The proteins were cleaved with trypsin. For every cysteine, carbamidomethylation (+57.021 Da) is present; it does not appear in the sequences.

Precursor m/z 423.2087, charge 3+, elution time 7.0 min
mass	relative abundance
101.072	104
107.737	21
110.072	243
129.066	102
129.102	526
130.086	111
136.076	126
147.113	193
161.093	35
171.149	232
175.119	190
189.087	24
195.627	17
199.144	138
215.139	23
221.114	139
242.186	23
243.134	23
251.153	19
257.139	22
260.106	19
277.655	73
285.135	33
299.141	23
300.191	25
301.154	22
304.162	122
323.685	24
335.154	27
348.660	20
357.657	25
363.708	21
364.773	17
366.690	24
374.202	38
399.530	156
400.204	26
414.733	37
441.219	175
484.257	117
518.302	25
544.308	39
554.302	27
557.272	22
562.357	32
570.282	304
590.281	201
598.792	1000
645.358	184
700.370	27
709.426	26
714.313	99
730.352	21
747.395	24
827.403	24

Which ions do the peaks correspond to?
175.119 y1 | 304.162 y2 | 441.219 y3 | 221.114 y3++ | 554.302 y4 | 277.655 y4++ | 484.257 y7++ | 570.282 y9++ | 598.792 y10++ | 399.530 y10+++ | 129.066 b2 | 714.313 b7 | 357.657 b7++ | 827.403 b8 | 590.281 y10-NH3++ | 348.660 b7-H2O++ | 101.072 a2 | 215.139 int EL-CO | 243.134 int EL | 110.072 imm(H)

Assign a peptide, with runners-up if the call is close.
AGGDRQELHER
Probability correct: 99%
Next best: none found